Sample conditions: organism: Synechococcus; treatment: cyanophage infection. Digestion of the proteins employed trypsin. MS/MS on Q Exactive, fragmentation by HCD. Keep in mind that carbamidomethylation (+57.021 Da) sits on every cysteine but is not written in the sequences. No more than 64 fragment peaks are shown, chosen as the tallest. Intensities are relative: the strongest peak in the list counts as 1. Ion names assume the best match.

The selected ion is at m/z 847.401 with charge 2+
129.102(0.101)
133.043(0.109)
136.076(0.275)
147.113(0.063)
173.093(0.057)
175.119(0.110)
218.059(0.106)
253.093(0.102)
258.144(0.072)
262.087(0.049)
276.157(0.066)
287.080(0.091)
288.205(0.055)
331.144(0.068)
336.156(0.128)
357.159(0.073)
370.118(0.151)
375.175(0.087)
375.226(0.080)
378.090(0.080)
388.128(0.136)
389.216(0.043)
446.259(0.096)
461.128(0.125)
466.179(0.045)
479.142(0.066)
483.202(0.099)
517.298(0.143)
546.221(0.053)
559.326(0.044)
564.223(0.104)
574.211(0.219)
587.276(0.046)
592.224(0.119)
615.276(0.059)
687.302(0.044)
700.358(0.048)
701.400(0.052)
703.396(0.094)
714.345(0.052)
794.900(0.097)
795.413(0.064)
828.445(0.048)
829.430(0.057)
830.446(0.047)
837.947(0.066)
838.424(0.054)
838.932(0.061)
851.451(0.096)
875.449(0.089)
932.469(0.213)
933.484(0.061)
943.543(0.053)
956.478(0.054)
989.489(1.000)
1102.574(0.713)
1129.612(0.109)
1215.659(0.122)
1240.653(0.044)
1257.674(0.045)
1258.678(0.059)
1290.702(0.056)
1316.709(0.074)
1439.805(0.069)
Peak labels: 147.11: y1; 276.16: y2; 375.23: y3; 446.26: y4; 517.30: y5; 703.40: y7; 875.45: y9; 932.47: y10; 989.49: y11; 1102.57: y12; 1215.66: y13; 1316.71: y14; 218.06: b2; 378.09: b3; 479.14: b4; 592.22: b5; 129.10: y1-18; 258.14: y2-18; 461.13: b4-18; 574.21: b5-18; 687.30: b6-18; 262.09: internal CT; 133.04: imm C(cam)
ID: GCCTIIGGGDSVAAVEK (99%)
Calculated monoisotopic mass: 1692.7811 Da; Explained intensity: 55%; Bonds covered: 13 of 16; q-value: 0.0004; Observed mass: 1692.787 Da; Residues the ladder does not order: G1-C2, G9-D10, S11-V12